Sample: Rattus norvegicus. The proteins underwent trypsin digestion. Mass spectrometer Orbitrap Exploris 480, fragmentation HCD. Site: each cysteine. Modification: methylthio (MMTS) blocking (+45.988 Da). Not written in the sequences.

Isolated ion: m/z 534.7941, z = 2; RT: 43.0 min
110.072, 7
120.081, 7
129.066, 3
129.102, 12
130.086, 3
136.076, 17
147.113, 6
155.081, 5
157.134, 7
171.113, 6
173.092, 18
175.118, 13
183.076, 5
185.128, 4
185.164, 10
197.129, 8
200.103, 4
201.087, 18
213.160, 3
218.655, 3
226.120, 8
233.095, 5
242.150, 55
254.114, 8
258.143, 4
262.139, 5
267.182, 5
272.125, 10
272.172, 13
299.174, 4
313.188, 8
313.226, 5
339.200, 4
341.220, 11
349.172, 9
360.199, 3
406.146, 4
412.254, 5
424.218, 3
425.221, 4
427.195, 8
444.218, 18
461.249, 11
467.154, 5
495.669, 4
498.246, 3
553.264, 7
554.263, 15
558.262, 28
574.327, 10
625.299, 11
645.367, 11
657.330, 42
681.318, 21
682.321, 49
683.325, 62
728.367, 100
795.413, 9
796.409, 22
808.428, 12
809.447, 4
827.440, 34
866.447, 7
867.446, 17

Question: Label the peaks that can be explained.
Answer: 175.12 (y1+), 444.22 (y4+), 558.26 (y5+), 657.33 (y6+), 728.37 (y7+), 827.44 (y8+), 129.07 (b2+), 242.15 (b3+), 341.22 (b4+), 412.25 (b5+), 427.20 (y4-NH3+)

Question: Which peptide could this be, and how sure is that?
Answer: GALVAVNPGDR [secure]
Probably mixed in: EAALGAGFSDK (2+), giving 147.11 (y1+), 201.09 (b2+), 262.14 (y2+), 272.13 (b3+), 349.17 (y3+), 553.26 (y5+), 681.32 (y7+)